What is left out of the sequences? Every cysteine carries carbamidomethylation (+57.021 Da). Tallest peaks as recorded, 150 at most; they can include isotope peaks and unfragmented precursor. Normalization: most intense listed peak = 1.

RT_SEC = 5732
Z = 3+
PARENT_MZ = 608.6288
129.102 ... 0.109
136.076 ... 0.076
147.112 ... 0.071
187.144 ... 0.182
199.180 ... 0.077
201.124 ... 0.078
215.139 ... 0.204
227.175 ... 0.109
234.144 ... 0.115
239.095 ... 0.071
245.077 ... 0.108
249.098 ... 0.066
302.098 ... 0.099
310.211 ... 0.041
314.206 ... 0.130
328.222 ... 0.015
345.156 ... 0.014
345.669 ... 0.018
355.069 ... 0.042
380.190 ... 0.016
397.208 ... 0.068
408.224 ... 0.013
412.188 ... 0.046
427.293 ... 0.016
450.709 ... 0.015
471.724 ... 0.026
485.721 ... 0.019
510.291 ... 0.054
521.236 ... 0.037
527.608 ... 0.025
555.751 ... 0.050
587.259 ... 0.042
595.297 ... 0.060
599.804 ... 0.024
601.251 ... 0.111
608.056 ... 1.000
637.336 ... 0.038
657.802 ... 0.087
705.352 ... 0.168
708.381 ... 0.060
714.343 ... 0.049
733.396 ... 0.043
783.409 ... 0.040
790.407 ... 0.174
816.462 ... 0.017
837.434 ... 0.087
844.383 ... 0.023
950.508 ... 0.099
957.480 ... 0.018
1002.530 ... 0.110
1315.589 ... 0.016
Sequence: DEGLHRDFACLLYSK
Conf.: 99%
Competing matches: none close
PTMs: only the fixed ones
Formula: C80H122N22O25S
Calculated monoisotopic mass: 1822.8672 Da
Precursor mass error: -1.5 ppm
Matched intensity: 39%
Backbone bonds with an ion: 11 of 14
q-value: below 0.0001
From protein: Ribonucleoside-diphosphate reductase small chain (rnr-2, P42170)
Neutral mass: 1822.865 Da
Matched peaks: y1 147.112, y2 234.144, y3 397.208, y4 510.291, y6 783.409, y11 2+ 705.352, y13 2+ 790.407, b2 245.077, b3 302.098, b7 2+ 412.188, b8 2+ 485.721, b9 2+ 521.236, b10 2+ 601.251, b11 2+ 657.802, b12 2+ 714.343, y1-H2O 129.102, b6-H2O 2+ 345.669, int. LL-CO 199.180, int. LL 227.175, int. ACL 345.156, Imm-Y 136.076

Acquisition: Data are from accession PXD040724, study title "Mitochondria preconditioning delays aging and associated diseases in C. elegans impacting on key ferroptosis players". The sample material stems from Caenorhabditis elegans. Sample details: material: whole worms; extract: tryptic digest of worm lysate. Enzymatic digestion was performed using trypsin. Which instrument? Q Exactive.